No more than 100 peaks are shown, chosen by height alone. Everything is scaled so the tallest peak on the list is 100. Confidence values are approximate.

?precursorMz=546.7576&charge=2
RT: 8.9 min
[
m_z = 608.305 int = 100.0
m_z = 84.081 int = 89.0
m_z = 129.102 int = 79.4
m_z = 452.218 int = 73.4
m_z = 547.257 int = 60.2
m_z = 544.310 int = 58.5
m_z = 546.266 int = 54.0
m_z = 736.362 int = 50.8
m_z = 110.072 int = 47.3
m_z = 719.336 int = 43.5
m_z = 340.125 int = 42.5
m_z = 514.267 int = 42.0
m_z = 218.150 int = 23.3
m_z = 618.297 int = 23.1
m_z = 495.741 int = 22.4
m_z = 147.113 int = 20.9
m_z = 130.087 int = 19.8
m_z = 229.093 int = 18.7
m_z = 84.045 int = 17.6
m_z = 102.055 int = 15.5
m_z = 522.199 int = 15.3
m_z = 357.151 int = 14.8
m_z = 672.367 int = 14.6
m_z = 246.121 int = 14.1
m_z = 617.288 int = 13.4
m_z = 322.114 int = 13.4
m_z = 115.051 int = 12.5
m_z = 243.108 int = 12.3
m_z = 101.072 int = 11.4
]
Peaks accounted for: y1 +K at 147.113 | y2 +A at 218.150 | y4 +SM(+15.99) at 452.218 | y6 +GV at 608.305 | y7 +Q at 736.362 | b2 +GG at 115.051 | b4 +GG at 229.093 | b5 +Q at 357.151 | y1-H2O at 129.102 | y1-NH3 at 130.087 | y6-CH4SO at 544.310 | y7-CH4SO at 672.367 | y7-NH3 at 719.336 | b5-NH3 at 340.125 | internal GGQ at 243.108 | Imm-Q-NH3 at 84.045 | Imm-K-NH3 at 84.081 | Imm-Q at 101.072
Putative IDs: {"GGGGQQGVSM(+15.99)AK": "99%"}
Modified residues: oxidation on M10 | Elemental formula: C42H73N15O17S | Error: -2.1 ppm | Matched intensity: 69% | Bonds covered: 7 of 11 | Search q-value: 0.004 | Residues whose order the peaks leave open: G7-V8, S9-M10

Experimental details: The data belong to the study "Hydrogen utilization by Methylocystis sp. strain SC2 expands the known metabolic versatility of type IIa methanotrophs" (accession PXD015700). Organism(s): Methylocystis hydrogenophila. Sample details: strain: SC2; material: cells. The sample was digested using trypsin. Spectra were acquired on Q Exactive.